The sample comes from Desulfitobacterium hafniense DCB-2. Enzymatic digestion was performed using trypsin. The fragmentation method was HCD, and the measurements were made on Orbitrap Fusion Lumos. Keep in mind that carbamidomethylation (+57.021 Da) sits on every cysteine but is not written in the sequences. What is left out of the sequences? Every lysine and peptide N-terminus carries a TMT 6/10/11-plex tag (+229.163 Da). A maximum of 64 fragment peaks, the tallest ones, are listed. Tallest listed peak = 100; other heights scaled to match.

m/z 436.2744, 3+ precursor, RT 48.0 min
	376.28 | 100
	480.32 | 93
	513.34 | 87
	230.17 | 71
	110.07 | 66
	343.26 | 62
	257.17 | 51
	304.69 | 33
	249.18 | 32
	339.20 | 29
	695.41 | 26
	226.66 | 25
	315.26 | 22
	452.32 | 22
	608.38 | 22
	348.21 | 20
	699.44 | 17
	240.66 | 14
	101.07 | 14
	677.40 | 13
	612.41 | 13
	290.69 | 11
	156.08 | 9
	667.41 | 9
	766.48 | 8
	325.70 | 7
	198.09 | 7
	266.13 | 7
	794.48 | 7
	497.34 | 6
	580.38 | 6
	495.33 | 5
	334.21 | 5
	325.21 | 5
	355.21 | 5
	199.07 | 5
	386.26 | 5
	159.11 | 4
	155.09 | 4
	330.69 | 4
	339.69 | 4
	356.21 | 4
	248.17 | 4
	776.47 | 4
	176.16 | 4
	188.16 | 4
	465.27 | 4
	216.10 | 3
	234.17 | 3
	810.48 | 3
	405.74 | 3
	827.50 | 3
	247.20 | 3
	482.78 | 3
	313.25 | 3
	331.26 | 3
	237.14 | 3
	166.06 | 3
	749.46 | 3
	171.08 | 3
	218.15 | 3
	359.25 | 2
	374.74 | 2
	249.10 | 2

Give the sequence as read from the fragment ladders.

From precursor m/z 436.2744 and charge 3+, the neutral mass comes to 1305.801 Da.

Start at 19.018 (water plus a proton) and follow the y series from the C-terminus:
y1 376.28: +357.26 = K(+229.16)
y2 513.34: +137.06 = H
y3 612.41: +99.07 = V
y4 699.44: +87.03 = S
y5 827.50: +128.06 = Q
Difference between MH+ and the last y ion: 479.31 = a gap that could be H + L/I, after taking off the terminal +229.16

From a start of one proton (1.007), the b ions read from the N-terminal end:
b1 343.26: +342.25 = L/I with the terminal +229.16
b2 480.32: +137.06 = H
b3 608.38: +128.06 = Q
b4 695.41: +87.03 = S
b5 794.48: +99.07 = V
Beyond the last b ion, up to the whole peptide (MH+, less water): 494.32 = a gap that could be H + K(+229.16)

With a calculated mass of 1305.792 Da, LHQSVHK is the matched peptide. The masses do not tell L from I, so that choice is not read from the ladders.

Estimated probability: 99%
Peaks accounted for: 376.28 y1; 513.34 y2; 257.17 y2++; 612.41 y3; 699.44 y4; 827.50 y5; 482.78 y6++; 343.26 b1; 480.32 b2; 240.66 b2++; 608.38 b3; 304.69 b3++; 695.41 b4; 348.21 b4++; 794.48 b5; 359.25 y1-NH3; 495.33 y2-H2O; 810.48 y5-NH3; 405.74 y5-NH3++; 677.40 b4-H2O; 339.20 b4-H2O++; 339.69 b4-NH3++; 776.47 b5-H2O; 315.26 a1; 452.32 a2; 580.38 a3; 667.41 a4; 766.48 a5; 198.09 int. QS-H2O; 216.10 int. QS; 237.14 int. VH; 266.13 int. HQ; 101.07 imm Q; 110.07 imm H; 230.17 cleaved tag